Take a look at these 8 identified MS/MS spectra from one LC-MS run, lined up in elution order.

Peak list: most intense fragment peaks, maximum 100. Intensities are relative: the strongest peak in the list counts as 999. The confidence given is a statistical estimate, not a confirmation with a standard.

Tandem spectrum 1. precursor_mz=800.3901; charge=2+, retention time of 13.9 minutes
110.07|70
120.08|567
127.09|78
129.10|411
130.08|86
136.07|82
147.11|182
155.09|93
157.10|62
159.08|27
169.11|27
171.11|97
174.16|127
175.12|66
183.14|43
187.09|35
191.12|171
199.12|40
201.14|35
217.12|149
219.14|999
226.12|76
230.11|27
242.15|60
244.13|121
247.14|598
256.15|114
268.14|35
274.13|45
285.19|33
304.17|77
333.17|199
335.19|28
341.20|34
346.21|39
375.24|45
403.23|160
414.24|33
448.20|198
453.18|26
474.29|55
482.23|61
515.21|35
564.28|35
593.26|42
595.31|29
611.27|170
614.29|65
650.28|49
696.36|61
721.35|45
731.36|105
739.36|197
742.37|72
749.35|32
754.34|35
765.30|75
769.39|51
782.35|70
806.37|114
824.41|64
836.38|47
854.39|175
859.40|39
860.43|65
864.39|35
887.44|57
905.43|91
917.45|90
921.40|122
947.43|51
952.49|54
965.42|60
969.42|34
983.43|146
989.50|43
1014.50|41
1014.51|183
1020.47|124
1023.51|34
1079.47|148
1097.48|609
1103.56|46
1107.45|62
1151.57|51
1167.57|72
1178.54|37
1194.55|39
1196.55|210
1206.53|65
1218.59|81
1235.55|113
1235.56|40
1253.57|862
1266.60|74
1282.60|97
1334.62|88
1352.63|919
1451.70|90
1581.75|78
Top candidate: AFVDSGAQQTIM[+15.9949]STK - firm
Modified residues: oxidation on M12
Error: +2.9 ppm
Share of listed intensity explained: 24%
Backbone bonds with an ion: 11 of 14
Neutral mass: 1598.766 Da
Annotation:
1352.63 → b13
120.08 → immonium F
129.10 → y1-H2O
147.11 → y1
191.12 → a2
1282.60 → y12
1334.62 → b13-H2O
1218.59 → y12-CH4SO
1167.57 → y11
824.41 → y7
482.23 → y4
696.36 → y6
952.49 → y8
1103.56 → y11-CH4SO
1023.51 → y9
595.31 → y5
335.19 → y3

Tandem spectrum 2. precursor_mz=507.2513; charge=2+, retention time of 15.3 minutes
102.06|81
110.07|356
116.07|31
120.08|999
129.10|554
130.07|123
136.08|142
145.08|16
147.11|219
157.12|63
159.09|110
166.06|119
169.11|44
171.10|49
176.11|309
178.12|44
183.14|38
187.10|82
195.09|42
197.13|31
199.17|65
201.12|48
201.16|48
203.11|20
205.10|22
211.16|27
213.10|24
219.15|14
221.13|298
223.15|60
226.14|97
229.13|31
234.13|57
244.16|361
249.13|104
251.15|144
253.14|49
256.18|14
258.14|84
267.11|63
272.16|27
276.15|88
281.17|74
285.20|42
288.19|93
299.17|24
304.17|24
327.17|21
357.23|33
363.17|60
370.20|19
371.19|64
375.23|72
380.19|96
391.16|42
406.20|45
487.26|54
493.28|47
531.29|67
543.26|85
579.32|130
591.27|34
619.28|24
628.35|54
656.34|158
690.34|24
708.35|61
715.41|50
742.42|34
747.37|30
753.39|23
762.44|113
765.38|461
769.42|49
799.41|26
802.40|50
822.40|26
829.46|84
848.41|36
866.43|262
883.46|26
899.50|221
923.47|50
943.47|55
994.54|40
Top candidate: FTGEGFVEK - firm
Modified residues: none
Error: +1.5 ppm
Share of listed intensity explained: 37%
Backbone bonds with an ion: 7 of 8
Neutral mass: 1012.488 Da
Annotation:
120.08 → immonium F
765.38 → y7
221.13 → a2
866.43 → y8
147.11 → y1
579.32 → y5
249.13 → b2
276.15 → y2
258.14 → y2-H2O
102.06 → immonium E
375.23 → y3
708.35 → y6
253.14 → y4-NH3²⁺
391.16 → internal GEGF
848.41 → y8-H2O
747.37 → y7-H2O
690.34 → y6-H2O
304.17 → internal GFV
Further peaks fit a co-eluting peptide: IHELYLPK [z=2] - b3 380.19, b4 493.28, b5 656.34, y6 762.44, y7 899.50

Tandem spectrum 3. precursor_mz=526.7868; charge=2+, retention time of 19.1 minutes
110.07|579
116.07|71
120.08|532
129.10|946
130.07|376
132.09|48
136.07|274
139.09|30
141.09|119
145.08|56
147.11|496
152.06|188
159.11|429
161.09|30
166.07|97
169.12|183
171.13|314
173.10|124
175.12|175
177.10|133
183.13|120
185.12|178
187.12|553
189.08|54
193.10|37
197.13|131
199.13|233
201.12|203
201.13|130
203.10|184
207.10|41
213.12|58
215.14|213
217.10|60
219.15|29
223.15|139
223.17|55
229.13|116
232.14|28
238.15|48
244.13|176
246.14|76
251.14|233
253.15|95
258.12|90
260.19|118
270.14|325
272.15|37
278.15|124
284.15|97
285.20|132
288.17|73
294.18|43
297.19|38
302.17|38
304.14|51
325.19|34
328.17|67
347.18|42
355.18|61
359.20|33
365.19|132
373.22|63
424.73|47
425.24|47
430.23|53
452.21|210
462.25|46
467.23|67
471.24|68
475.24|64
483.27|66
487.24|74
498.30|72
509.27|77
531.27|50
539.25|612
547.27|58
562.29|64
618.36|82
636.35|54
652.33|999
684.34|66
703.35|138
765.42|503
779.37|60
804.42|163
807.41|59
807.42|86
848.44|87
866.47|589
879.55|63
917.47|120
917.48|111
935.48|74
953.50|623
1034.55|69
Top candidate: VSTLLSSSMK - firm
Modified residues: none
Error: +0.7 ppm
Share of listed intensity explained: 27%
Backbone bonds with an ion: 7 of 9
Neutral mass: 1051.559 Da
Annotation:
652.33 → y6
953.50 → y9
539.25 → y5
866.47 → y8
765.42 → y7
270.14 → b3-H2O
452.21 → y4
365.19 → y3
935.48 → y9-H2O
425.24 → y8-H2O²⁺ isotope
424.73 → y8-H2O²⁺
347.18 → y3-H2O
302.17 → internal STL

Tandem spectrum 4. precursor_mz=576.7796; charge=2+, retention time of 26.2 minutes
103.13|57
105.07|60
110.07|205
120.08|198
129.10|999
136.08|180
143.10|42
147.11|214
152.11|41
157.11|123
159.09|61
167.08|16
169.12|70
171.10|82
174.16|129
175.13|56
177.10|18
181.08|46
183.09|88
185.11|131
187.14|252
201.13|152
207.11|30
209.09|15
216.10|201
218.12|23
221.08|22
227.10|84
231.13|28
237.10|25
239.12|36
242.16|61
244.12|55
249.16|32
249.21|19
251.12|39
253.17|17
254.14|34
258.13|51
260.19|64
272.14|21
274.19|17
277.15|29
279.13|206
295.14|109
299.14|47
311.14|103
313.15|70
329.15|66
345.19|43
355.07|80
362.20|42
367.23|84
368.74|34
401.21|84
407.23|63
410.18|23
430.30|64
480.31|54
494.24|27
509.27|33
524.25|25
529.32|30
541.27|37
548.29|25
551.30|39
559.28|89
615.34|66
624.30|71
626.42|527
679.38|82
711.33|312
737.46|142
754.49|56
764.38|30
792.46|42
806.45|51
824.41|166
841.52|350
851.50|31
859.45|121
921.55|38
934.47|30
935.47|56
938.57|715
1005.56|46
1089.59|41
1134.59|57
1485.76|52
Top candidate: [+42.0106]-ASQISFDQSK - good
Modified residues: acetylation on the N-terminus
Error: -1.1 ppm
Share of listed intensity explained: 25%
Backbone bonds with an ion: 5 of 9
Neutral mass: 1151.545 Da
Annotation:
129.10 → y1-H2O
711.33 → y6
147.11 → y1
120.08 → immonium F
824.41 → y7
311.14 → b3-H2O
624.30 → y5
329.15 → b3
362.20 → y3
934.47 → y8-H2O

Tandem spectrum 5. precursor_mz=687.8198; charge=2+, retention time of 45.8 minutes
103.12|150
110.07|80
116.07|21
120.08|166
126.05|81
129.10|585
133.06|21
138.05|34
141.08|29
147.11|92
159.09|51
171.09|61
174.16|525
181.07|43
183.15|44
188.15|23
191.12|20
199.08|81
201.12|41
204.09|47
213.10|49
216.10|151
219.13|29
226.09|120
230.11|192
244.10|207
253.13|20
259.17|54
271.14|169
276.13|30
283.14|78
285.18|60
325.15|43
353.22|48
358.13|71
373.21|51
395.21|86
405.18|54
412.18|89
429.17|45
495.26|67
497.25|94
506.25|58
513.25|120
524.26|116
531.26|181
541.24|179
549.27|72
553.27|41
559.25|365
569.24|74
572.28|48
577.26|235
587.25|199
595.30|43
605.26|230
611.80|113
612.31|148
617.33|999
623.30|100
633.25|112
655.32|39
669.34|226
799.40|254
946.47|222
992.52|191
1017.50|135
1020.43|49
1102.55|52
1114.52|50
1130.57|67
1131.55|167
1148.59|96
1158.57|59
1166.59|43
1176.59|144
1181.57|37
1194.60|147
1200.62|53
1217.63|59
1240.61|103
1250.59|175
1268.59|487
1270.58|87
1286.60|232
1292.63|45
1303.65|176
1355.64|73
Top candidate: NENAFFQEFTK - good
Modified residues: none
Error: -0.1 ppm
Share of listed intensity explained: 19%
Backbone bonds with an ion: 6 of 10
Neutral mass: 1373.625 Da
Annotation:
129.10 → y1-H2O
799.40 → y6
946.47 → y7
1131.55 → y9
120.08 → immonium F
216.10 → a2
1017.50 → y8
524.26 → y4
147.11 → y1
358.13 → b3
1114.52 → y9-NH3
429.17 → b4

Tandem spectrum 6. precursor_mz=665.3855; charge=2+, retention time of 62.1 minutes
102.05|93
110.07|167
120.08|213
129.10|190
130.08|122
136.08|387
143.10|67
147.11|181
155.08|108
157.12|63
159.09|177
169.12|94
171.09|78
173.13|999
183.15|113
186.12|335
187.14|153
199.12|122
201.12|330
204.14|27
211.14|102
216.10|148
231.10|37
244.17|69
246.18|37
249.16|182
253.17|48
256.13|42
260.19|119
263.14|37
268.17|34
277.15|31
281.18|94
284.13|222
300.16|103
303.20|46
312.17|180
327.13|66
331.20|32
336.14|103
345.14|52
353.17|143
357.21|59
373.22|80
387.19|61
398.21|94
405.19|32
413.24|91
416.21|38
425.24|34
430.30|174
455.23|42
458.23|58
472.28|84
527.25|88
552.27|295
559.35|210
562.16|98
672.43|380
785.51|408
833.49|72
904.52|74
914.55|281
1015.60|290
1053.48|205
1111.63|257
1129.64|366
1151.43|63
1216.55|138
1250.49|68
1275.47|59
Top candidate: SLNTEIIEGLLK - firm
Modified residues: none
Error: +1.0 ppm
Share of listed intensity explained: 49%
Backbone bonds with an ion: 9 of 11
Neutral mass: 1328.756 Da
Annotation:
173.13 → a2
785.51 → y7
672.43 → y6
1129.64 → y10
201.12 → b2
1015.60 → y9
914.55 → y8
1111.63 → y10-H2O
559.35 → y5
129.10 → y1-H2O
147.11 → y1
430.30 → y4
216.10 → internal NT
260.19 → y2
300.16 → internal IEG
398.21 → b4-H2O
413.24 → internal IIEG
527.25 → b5-H2O
327.13 → internal NTE-H2O
458.23 → internal LNTE
345.14 → internal NTE
416.21 → b4
231.10 → internal TE

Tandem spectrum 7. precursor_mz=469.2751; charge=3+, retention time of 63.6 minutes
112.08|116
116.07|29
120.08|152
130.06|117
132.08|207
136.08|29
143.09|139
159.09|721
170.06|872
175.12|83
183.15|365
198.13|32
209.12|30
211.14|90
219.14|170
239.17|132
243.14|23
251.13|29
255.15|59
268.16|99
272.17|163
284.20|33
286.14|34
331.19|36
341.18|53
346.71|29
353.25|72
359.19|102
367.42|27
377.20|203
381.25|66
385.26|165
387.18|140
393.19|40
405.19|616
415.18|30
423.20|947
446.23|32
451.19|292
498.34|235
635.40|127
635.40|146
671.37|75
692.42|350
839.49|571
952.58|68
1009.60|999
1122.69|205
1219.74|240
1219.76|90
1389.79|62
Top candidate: WPIGLFGHLLPR - firm
Modified residues: none
Error: +0.3 ppm
Share of listed intensity explained: 49%
Backbone bonds with an ion: 11 of 11
Neutral mass: 1404.803 Da
Annotation:
1009.60 → y9
159.09 → immonium W
839.49 → y7
183.15 → internal PI-CO
692.42 → y6
1219.74 → y11
498.34 → y4
1122.69 → y10
385.26 → y3
272.17 → y2
120.08 → immonium F
635.40 → y5
268.16 → internal PIG
211.14 → internal PI
175.12 → y1
952.58 → y8
381.25 → internal PIGL
255.15 → y2-NH3
284.20 → internal IGL
346.71 → y6²⁺

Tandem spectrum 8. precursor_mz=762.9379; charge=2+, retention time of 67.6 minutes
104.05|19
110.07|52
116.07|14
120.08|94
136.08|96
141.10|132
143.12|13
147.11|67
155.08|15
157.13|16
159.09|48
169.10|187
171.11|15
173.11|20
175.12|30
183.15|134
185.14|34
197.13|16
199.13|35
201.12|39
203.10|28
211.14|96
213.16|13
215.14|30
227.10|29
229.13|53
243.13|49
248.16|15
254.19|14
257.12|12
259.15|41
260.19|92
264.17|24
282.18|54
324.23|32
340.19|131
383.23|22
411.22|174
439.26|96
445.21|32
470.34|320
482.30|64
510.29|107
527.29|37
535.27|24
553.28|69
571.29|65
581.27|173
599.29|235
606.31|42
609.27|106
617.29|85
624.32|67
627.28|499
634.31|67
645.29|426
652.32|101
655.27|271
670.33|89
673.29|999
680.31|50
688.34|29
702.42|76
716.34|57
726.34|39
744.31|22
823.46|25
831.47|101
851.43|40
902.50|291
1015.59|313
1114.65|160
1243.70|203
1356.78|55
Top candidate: APIEVLAETMPILK - firm
Modified residues: none
Error: -1.3 ppm
Share of listed intensity explained: 35%
Backbone bonds with an ion: 8 of 13
Neutral mass: 1523.861 Da
Annotation:
470.34 → y4
1015.59 → y9
902.50 → y8
1243.70 → y11
169.10 → b2
411.22 → b4
1114.65 → y10
141.10 → a2
340.19 → internal PIE
510.29 → b5
831.47 → y7
439.26 → internal PIEV
702.42 → y6
482.30 → a5
1356.78 → y12
282.18 → b3
823.46 → b8
264.17 → b3-H2O
383.23 → a4
104.05 → immonium M
254.19 → a3

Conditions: Enzymatic digestion was performed using trypsin.